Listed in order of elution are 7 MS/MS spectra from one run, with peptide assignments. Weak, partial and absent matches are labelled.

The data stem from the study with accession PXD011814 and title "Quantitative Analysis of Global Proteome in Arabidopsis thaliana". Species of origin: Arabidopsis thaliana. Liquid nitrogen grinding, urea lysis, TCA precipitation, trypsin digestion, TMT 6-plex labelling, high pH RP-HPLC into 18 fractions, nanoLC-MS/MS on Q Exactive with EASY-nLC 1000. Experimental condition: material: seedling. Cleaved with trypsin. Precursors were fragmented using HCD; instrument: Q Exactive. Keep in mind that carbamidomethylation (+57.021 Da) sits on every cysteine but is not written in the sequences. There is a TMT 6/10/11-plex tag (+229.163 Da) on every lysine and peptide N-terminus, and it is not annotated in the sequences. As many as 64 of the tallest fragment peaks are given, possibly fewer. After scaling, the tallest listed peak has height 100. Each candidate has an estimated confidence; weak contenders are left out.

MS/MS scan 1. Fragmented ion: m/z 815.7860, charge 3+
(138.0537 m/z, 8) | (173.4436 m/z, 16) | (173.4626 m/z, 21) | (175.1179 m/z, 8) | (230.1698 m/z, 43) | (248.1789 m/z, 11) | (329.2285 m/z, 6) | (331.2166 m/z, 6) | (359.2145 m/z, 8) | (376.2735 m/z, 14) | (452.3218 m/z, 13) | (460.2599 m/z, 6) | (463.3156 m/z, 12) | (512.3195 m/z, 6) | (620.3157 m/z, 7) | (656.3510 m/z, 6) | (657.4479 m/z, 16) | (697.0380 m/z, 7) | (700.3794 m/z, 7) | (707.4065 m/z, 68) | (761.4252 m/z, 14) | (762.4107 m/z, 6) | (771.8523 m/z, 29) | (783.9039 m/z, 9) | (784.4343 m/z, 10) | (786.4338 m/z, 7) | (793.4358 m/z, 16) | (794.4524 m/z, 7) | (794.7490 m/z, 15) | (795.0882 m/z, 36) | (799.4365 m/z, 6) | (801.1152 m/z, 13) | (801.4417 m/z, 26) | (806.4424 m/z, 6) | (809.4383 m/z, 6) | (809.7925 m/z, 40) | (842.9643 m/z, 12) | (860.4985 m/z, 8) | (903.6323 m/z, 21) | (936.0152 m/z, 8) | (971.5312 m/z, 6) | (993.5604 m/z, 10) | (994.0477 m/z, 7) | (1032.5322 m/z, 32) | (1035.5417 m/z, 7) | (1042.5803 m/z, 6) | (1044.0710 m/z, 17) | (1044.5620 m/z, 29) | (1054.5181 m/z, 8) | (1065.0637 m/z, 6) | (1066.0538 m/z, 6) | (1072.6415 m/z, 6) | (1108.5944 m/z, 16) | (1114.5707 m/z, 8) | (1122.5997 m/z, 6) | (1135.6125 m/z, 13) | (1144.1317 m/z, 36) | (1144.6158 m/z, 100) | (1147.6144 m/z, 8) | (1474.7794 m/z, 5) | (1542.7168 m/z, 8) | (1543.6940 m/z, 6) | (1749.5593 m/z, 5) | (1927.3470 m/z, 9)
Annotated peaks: 230.17 (intact tag) | 331.22 (a1) | 359.21 (b1) | 376.27 (y1) | 452.32 (y4++) | 460.26 (b2) | 512.32 (y5-NH3++) | 707.41 (y9++) | 761.43 (b5) | 784.43 (y11-H2O++) | 793.44 (y11++) | 809.79 (prec-H2O+++) | 842.96 (y12++) | 860.50 (b6) | 903.63 (y4) | 993.56 (y15++) | 1032.53 (b8) | 1035.54 (b16++) | 1044.07 (y16++) | 1542.72 (b13)
Candidates:
1. ETSTIVGDGSTQDAVKK and a sodium ion in place of a proton (+21.982 Da), position not fixed by the fragments (about even)

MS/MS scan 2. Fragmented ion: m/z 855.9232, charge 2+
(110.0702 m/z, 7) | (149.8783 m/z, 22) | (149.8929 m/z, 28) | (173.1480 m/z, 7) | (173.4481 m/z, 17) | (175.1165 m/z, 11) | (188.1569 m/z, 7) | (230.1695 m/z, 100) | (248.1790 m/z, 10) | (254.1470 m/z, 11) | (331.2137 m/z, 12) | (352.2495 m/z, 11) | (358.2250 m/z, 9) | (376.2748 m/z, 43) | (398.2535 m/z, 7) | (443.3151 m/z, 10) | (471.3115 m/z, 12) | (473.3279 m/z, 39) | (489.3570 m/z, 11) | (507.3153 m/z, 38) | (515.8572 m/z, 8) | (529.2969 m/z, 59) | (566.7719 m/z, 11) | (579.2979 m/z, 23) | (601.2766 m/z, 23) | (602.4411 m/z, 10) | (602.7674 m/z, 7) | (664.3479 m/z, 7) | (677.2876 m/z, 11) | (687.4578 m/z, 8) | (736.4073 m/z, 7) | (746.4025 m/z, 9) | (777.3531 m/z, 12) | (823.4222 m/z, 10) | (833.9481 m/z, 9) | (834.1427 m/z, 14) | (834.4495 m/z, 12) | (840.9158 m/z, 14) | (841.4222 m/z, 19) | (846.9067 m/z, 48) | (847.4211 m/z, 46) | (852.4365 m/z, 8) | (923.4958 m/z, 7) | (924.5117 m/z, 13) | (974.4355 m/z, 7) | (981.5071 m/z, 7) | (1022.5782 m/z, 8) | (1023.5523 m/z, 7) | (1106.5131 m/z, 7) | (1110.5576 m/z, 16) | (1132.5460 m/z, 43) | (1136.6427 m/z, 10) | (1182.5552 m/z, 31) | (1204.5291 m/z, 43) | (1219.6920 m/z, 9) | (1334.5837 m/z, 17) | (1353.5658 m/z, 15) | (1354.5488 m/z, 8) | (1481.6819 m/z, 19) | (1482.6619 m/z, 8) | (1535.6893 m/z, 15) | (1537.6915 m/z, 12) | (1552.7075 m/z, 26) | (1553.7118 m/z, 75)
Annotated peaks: 230.17 (intact tag) | 376.27 (y1) | 507.32 (y2) | 566.77 (y8++) | 579.30 (b3) | 846.91 (prec-H2O++) | 852.44 (b6) | 1132.55 (y8) | 1204.53 (b9)
Candidates:
1. FSDSSVQSDMK + a sodium ion in place of a proton (+21.982 Da) (site open) (highly likely)

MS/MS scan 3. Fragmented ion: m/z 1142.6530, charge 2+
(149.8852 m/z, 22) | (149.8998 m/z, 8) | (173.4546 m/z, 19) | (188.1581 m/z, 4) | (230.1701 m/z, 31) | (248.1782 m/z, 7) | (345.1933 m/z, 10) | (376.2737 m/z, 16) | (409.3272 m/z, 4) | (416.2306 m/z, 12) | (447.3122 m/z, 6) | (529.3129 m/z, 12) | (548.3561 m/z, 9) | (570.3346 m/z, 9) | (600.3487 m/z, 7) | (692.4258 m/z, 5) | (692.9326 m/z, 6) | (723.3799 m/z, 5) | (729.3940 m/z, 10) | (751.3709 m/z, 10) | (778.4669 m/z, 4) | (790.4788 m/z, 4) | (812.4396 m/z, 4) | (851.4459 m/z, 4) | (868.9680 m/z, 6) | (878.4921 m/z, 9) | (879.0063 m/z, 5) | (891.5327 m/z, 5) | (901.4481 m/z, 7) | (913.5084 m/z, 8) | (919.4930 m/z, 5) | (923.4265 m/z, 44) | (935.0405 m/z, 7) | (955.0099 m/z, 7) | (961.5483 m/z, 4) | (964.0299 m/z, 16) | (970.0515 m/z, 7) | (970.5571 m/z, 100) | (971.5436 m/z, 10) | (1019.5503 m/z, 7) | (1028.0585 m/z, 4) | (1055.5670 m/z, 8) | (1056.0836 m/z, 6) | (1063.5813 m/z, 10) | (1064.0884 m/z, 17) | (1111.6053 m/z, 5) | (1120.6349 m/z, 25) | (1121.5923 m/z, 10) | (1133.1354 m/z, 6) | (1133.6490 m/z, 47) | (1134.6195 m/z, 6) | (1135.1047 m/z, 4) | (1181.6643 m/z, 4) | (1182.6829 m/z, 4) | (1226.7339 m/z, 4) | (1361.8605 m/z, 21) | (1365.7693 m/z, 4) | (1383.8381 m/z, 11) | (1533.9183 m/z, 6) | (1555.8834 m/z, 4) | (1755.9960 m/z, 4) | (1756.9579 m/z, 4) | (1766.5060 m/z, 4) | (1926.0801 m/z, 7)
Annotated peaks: nothing assigned
Candidates: no peptide assigned

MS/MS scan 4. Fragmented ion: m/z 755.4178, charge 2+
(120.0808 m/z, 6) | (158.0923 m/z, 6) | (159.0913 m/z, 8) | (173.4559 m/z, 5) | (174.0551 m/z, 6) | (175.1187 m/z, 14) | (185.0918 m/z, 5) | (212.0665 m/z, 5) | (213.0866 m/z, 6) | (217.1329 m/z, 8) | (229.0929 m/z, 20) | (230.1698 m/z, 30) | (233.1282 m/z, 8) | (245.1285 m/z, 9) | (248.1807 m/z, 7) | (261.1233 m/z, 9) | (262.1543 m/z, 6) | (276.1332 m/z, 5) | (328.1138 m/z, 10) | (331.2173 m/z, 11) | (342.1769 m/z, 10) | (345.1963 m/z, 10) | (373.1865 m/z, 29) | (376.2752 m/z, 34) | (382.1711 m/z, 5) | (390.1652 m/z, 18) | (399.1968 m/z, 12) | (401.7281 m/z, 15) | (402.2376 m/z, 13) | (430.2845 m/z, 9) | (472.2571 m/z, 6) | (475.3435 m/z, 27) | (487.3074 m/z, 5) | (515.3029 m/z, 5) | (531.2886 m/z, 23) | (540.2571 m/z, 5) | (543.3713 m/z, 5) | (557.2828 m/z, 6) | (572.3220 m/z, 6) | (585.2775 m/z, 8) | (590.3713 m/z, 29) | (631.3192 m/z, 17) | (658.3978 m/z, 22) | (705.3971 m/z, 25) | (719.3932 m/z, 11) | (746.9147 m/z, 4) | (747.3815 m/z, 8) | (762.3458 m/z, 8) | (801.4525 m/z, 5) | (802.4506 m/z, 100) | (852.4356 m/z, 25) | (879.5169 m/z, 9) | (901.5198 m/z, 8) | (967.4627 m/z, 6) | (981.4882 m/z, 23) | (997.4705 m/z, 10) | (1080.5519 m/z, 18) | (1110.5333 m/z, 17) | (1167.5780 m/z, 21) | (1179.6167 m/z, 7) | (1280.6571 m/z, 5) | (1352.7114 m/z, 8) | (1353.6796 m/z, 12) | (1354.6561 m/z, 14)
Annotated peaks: 120.08 (imm(F)) | 158.09 (y1-NH3) | 159.09 (imm(W)) | 175.12 (y1) | 230.17 (intact tag) | 331.22 (b1) | 430.28 (b2) | 543.37 (b3) | 631.32 (y5-NH3) | 658.40 (b4) | 852.44 (y7) | 967.46 (y8) | 1080.55 (b7) | 1179.62 (y10)
Candidates:
1. TVLDFGW(+31.99)IAAR (about even)

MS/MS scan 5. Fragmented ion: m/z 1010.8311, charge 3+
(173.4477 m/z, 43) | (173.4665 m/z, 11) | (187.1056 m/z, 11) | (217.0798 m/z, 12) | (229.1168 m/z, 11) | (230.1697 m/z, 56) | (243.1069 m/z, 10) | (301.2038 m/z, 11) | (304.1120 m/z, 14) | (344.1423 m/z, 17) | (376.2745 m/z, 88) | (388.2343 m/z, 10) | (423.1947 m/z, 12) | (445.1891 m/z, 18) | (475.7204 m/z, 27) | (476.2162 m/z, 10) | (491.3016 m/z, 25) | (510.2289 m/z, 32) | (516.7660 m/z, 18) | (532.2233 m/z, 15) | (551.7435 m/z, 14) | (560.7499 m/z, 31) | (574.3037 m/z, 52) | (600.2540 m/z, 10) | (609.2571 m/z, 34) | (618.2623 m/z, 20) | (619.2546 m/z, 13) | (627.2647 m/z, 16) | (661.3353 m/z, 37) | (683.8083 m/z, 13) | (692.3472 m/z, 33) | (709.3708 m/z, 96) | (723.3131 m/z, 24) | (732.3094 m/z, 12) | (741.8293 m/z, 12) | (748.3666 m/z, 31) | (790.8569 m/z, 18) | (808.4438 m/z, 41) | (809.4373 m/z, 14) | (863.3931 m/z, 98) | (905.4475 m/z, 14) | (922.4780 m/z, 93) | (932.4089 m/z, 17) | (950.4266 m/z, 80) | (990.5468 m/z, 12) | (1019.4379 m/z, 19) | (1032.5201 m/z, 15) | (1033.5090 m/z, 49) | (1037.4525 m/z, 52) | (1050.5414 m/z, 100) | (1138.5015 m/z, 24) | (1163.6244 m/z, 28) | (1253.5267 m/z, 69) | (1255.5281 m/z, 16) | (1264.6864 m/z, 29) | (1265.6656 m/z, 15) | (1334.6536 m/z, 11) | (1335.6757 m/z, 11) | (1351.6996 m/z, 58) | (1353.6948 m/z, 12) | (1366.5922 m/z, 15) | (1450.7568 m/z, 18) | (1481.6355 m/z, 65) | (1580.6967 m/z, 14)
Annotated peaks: 187.11 (VS internal) | 217.08 (ES internal) | 229.12 (DL internal) | 230.17 (intact tag) | 243.11 (QN internal) | 301.20 (b1) | 304.11 (ESS internal) | 344.14 (DLD internal) | 376.27 (y1) | 388.23 (b2) | 445.19 (TDLD internal) | 491.30 (y2) | 516.77 (y6-H2O++) | 574.30 (b4) | 661.34 (b5) | 692.35 (y3-NH3) | 709.37 (y3) | 748.37 (b6) | 808.44 (y4) | 863.39 (b7) | 905.45 (y5-NH3) | 922.48 (y5) | 932.41 (b8-H2O) | 950.43 (b8) | 1019.44 (b9-H2O) | 1032.52 (y6-H2O) | 1033.51 (y6-NH3) | 1037.45 (b9) | 1050.54 (y6) | 1138.50 (b10) | 1163.62 (y7) | 1253.53 (b11) | 1264.69 (y8) | 1334.65 (y9-NH3) | 1351.70 (y9) | 1366.59 (b12) | 1450.76 (y10) | 1481.64 (b13) | 1580.70 (b14)
Candidates:
1. ASGESSDSSTDLDVVSTIQNVW(+31.99)DK (highly likely)

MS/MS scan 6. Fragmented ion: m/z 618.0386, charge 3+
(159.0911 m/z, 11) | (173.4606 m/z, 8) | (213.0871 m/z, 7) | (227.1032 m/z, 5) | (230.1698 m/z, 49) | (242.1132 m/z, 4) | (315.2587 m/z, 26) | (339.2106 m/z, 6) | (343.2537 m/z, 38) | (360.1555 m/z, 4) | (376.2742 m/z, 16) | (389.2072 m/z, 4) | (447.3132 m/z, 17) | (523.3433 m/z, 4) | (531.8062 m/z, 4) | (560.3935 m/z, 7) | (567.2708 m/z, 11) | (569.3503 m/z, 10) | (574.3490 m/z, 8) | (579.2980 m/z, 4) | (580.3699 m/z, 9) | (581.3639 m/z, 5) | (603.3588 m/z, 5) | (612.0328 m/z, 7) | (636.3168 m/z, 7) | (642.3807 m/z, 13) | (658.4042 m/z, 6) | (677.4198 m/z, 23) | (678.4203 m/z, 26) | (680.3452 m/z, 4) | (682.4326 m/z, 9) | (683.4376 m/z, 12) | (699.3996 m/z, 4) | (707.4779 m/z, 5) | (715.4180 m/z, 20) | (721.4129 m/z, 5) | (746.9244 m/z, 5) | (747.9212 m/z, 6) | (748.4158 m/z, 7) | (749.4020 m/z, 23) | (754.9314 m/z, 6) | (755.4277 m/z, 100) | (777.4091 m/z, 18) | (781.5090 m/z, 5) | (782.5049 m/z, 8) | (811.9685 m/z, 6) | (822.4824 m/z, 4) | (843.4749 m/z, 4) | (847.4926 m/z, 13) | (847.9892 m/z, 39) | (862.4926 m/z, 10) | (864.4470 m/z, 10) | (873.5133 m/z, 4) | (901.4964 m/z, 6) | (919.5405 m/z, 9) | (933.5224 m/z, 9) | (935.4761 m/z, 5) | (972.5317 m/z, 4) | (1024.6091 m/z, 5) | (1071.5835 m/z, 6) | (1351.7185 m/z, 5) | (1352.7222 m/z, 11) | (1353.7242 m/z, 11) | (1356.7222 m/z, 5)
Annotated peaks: nothing assigned
Candidates: unknown

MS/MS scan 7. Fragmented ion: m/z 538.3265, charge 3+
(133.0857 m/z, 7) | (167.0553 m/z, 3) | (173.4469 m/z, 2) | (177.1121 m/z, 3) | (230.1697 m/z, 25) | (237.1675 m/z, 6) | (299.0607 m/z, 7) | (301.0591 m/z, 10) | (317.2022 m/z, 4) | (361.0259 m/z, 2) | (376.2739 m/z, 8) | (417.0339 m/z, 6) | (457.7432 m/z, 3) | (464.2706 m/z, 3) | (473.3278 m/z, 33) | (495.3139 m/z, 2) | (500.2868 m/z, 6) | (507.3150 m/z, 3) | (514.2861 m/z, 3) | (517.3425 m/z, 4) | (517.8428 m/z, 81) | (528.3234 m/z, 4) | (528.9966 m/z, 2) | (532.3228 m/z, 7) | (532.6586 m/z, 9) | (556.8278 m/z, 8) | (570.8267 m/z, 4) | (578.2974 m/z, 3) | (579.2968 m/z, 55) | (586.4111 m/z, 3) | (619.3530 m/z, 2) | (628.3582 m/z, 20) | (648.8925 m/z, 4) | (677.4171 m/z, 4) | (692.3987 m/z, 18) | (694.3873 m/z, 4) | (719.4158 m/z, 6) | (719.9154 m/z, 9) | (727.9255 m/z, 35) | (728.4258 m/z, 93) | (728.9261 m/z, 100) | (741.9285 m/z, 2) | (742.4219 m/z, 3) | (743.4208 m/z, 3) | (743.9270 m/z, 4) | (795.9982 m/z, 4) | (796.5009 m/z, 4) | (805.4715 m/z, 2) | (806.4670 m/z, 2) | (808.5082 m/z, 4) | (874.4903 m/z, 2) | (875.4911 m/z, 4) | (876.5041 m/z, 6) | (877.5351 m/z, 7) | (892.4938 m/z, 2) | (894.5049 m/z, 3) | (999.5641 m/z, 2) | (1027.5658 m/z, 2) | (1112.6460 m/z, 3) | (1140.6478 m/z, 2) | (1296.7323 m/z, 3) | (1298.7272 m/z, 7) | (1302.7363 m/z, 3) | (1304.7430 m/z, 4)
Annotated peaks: nothing assigned
Candidates: unknown